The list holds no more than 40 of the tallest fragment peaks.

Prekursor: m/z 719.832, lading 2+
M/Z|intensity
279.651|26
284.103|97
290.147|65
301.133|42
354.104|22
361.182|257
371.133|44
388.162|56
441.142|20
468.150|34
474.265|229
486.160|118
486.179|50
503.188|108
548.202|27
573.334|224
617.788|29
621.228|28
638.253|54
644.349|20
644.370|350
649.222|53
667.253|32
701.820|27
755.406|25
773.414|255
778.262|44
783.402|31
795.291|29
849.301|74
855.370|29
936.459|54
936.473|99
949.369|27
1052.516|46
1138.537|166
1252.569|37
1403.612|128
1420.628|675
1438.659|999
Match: WNSDYEAVIADR (0.99)
Modifications: none; Elemental formula: C63H91N17O22; Bonds covered: 10 of 11; Source protein: Tricalbin-1 (TCB1, Q12466); Residues: 575-586; Organism: Saccharomyces cerevisiae
What each peak is: b2-NH3 284.103 | y2 290.147 | b2 301.133 | y3 361.182 | b3-NH3 371.133 | b3 388.162 | y4 474.265 | b4-NH3 486.160 | b4 503.188 | y5 573.334 | y11-H2O++ 617.788 | y6 644.370 | b5-NH3 649.222 | y7-H2O 755.406 | y7 773.414 | b6-NH3 778.262 | b6 795.291 | b7-NH3 849.301 | y8 936.473 | y10 1138.537 | y11 1252.569 | precursor 1438.659

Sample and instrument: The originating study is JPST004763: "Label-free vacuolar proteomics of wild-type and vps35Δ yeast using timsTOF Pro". The sample comes from Saccharomyces cerevisiae. Sample details: strain: BY4741; material: isolated vacuoles; genotype: wild type; time: stationary phase. The digest was prepared with trypsin. The measurements were made on timsTOF Pro.